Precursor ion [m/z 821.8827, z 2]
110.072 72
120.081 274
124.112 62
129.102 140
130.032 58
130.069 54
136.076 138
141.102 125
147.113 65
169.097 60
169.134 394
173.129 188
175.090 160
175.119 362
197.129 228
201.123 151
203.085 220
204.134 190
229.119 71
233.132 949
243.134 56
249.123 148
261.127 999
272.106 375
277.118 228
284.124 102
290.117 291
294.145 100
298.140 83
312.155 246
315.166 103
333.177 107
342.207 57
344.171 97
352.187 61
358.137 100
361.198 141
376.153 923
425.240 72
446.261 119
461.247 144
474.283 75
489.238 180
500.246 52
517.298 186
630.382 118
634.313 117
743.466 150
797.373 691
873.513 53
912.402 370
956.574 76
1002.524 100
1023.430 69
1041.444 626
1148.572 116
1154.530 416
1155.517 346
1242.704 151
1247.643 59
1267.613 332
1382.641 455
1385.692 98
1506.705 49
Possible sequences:
#1 M[Oxidation]LDILEDYC[Carbamidomethyl]LWR [very high]
PTMs: oxidation on M1 and carbamidomethylation on C9; Molecular formula: C73H111N17O22S2; Precursor mass error: -1.4 ppm; Matched intensity: 58%; Cleavages seen: 10 of 11; Order not shown by the fragments: M1-L2
Peak identities: 261.127 -> b2, 233.132 -> a2, 376.153 -> b3, 797.373 -> y5, 1041.444 -> y7, 1382.641 -> y10, 1154.530 -> y8, 912.402 -> y6, 175.119 -> y1, 1267.613 -> y9, 312.155 -> b3-CH4SO, 197.129 -> b2-CH4SO, 489.238 -> b4, 201.123 -> int. LD-CO, 361.198 -> y2, 136.076 -> Imm-Y, 634.313 -> y4, 344.171 -> y2-NH3, 474.283 -> y3, 425.240 -> b4-CH4SO, 229.119 -> int. LD, 1023.430 -> y7-H2O, 243.134 -> int. LE

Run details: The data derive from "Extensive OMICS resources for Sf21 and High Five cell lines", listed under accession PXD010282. The study covers Spodoptera frugiperda and Trichoplusia ni. Sample details: strain: Sf21; material: cells; extract: tryptic peptides, high pH reversed-phase prefractionated; method: MaxQuant Andromeda peak list, HCD FTMS. Proteins were digested with trypsin. Note that fragments of known charge are reported as if singly charged.